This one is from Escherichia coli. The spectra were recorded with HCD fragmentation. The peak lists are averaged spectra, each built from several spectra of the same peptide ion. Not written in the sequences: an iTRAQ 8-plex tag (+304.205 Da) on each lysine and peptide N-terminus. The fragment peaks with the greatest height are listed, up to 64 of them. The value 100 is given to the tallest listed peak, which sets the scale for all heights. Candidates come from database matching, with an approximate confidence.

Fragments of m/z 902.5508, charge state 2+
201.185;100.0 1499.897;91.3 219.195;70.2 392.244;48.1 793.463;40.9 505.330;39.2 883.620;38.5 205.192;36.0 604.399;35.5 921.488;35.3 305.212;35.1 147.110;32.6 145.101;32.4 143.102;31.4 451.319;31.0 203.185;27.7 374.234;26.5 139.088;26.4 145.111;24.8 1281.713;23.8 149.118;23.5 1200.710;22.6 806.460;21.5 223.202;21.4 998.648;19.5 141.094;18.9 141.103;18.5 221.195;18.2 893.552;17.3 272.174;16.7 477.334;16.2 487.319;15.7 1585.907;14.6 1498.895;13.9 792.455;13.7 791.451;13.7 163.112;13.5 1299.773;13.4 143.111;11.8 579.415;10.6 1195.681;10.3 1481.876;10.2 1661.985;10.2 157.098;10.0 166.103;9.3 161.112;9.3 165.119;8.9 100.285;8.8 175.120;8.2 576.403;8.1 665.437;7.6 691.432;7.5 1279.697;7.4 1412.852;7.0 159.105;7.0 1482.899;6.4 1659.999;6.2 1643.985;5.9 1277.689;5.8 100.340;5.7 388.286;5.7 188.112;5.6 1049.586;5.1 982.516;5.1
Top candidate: SLVSDDKK, probability 0.99
Calculated monoisotopic mass: 1803.0870 Da | Share of listed intensity explained: 31% | Backbone bonds with an ion: 7 of 7 | Taxon: Escherichia coli
Marked peaks: 305.21 (intact tag); 392.24 (b1); 451.32 (y1); 477.33 (a2); 487.32 (b2-18); 505.33 (b2); 576.40 (a3); 604.40 (b3); 691.43 (b4); 806.46 (b5); 883.62 (y2); 893.55 (precursor-18^2); 921.49 (b6); 998.65 (y3); 1200.71 (y5); 1299.77 (y6); 1412.85 (y7)